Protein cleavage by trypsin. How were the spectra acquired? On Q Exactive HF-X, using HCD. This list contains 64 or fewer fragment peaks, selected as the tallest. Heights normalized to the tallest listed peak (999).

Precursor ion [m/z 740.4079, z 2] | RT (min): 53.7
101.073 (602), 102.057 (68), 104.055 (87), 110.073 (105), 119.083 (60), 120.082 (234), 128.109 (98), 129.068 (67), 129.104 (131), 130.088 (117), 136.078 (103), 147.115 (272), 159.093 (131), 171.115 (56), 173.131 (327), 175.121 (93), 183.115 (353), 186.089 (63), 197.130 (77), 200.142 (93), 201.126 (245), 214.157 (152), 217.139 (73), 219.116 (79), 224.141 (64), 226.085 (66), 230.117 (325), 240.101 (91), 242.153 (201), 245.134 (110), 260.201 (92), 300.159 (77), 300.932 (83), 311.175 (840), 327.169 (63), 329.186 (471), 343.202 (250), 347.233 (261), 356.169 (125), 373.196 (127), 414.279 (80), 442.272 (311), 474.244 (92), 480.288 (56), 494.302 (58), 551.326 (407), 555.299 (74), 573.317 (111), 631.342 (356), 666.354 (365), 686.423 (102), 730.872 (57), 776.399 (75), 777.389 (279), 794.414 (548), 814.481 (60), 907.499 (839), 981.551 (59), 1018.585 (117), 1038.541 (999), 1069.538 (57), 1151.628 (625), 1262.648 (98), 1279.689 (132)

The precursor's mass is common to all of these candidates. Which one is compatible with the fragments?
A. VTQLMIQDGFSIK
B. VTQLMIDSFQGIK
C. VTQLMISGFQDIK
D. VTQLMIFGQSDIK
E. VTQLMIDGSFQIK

A fits best.

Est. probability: 99%
Interpreted peaks: 147.115 y1, 260.201 y2, 347.233 y3, 494.302 y4, 551.326 y5, 666.354 y6, 794.414 y7, 907.499 y8, 1038.541 y9, 1151.628 y10, 1279.689 y11, 201.126 b2, 329.186 b3, 442.272 b4, 573.317 b5, 129.104 y1-H2O, 130.088 y1-NH3, 776.399 y7-H2O, 777.389 y7-NH3, 631.342 y11-H2O^2+, 183.115 b2-H2O, 311.175 b3-H2O, 555.299 b5-H2O, 173.131 a2, 414.279 a4, 214.157 int QL-CO, 217.139 int LM-CO, 230.117 int TQ, 242.153 int QL, 245.134 int LM, 343.202 int TQL, 373.196 int QLM, 474.244 int TQLM, 101.073 Q immonium, 104.055 M immonium, 120.082 F immonium